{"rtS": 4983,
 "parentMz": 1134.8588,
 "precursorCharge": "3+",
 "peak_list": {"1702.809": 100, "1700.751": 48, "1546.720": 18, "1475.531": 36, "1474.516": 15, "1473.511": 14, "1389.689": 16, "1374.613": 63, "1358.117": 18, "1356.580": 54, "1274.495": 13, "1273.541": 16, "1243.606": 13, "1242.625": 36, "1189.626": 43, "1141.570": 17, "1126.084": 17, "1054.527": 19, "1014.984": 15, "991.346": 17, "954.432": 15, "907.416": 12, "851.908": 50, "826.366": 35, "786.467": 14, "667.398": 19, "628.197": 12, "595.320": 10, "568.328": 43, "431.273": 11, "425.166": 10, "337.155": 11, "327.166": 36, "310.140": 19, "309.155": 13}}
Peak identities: y15 1702.809 | b13 1374.613 | b13-18 1356.580 | y15^2 851.908 | b16 1700.751 | y4 568.328 | PTQ internal 327.166 | y11 1242.625 | b8 826.366 | y9 1054.527 | y5 667.398 | y10 1141.570 | b12 1273.541 | y12 1389.689 | y18^2 1014.984 | b9 954.432 | PTQ-18 internal 309.155 | y16-17^2 907.416 | y3 431.273
Best candidate: TNSDSALHQSTMTPTQPESFTSGSQDVHQKR
Confidence in the match: 90%
Other contenders: n/a
PTMs: none
Calculated mass: 3401.5542 Da
Mass error: +0.1 ppm
Intensity explained: 69%
Bond coverage: 12 of 30
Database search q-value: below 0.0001
Precursor neutral mass: 3401.555 Da
Residues the ladder does not order: T1-H8, S10-M12, P14-Q16, P17-S19, G23-D26, Q29-R31

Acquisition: The study's record names Macaca mulatta and Rattus norvegicus. For digestion, trypsin was used. MS instrument: Q Exactive.